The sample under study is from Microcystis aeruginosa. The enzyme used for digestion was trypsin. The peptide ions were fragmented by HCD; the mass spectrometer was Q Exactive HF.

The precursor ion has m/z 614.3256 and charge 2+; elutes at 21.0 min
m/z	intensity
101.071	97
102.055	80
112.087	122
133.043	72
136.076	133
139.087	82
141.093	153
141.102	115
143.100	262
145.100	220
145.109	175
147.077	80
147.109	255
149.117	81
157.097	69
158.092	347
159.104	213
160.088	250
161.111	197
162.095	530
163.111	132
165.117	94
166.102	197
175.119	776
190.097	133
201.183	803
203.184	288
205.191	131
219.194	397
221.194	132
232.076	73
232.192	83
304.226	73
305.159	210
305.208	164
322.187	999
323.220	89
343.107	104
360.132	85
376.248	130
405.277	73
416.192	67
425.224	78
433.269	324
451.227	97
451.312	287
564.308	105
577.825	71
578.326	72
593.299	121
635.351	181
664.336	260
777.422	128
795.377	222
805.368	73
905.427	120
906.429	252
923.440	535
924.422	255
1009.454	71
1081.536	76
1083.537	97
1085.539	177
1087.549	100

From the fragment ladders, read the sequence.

Precursor m/z = 614.3256, charge = 2+, neutral mass = 1226.637 Da.

y ladder, read from the C-terminal end, beginning with water plus a proton (19.018):
y1 175.119: +156.101 = R
y2 322.187: +147.068 = F
y3 451.227: +129.040 = E
y4 564.308: +113.081 = L/I
y5 635.351: +71.043 = A
y6 795.377: +160.026 = C(+57.02)
Gap between the last y ion and the whole peptide (MH+): 432.27 = Q with the terminal +304.21

b series (read from the N-terminus; start 1.007, a proton):
b1 433.269: +432.262 = Q with the terminal +304.21
b2 593.299: +160.030 = C(+57.02)
b3 664.336: +71.037 = A
b4 777.422: +113.086 = L/I
Step from the last b ion to MH+ less water: 432.21 = a stretch of undetermined residues

It matches (itraq8)-QC(cam)AIEFR, which is 1226.638 Da by calculation. The masses do not tell L from I, so that choice is not read from the ladders.

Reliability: secure
Fragment matches:
101.071,imm(Q)
102.055,imm(E)
112.087,imm(R-NH3)
133.043,imm(C(cam))
158.092,y1-NH3
175.119,y1
305.159,y2-NH3
322.187,y2
405.277,a1
433.269,b1
451.227,y3
564.308,y4
593.299,b2
635.351,y5
664.336,b3
777.422,b4
795.377,y6